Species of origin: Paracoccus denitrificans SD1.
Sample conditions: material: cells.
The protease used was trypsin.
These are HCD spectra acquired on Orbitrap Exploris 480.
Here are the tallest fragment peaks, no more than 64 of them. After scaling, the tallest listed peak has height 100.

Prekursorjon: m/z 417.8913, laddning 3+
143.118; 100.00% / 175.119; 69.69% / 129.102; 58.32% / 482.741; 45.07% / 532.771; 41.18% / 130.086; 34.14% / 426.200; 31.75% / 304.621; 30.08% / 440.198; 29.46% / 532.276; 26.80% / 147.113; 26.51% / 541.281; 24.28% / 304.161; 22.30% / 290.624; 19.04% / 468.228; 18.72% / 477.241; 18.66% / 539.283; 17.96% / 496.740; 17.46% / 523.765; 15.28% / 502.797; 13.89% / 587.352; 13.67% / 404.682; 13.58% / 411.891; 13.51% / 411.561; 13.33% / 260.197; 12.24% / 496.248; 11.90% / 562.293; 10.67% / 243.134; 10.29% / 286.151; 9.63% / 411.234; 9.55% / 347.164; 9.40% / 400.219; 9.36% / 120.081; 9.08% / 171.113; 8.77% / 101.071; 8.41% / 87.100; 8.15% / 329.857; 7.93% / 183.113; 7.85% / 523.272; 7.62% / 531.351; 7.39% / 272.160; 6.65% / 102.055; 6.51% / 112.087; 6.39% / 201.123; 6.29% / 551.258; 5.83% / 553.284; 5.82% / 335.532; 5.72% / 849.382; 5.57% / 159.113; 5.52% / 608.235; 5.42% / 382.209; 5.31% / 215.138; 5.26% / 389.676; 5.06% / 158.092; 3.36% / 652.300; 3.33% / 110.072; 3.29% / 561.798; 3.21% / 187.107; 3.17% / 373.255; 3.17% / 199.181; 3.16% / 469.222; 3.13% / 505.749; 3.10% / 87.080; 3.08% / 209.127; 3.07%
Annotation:
- 101.071: imm Q
- 129.102: y(1)-H2O
- 130.086: y(1)-NH3
- 143.118: a(2)
- 147.113: y(1)
- 171.113: b(2)
- 260.197: y(2)
- 272.160: int(ISA)
- 411.891: precursor-H2O+++
- 531.351: y(5)
- 532.276: y(10)-H2O++
- 532.771: y(10)-NH3++
- 541.281: y(10)++
- 608.235: b(6)
Hits:
1. GIQAAEISAILK with a calcium ion in place of two protons (+37.947 Da); the site is not settled, tentative, 40%
2. anything else, tentative, 60%
Precursor neutral mass: 1250.652 Da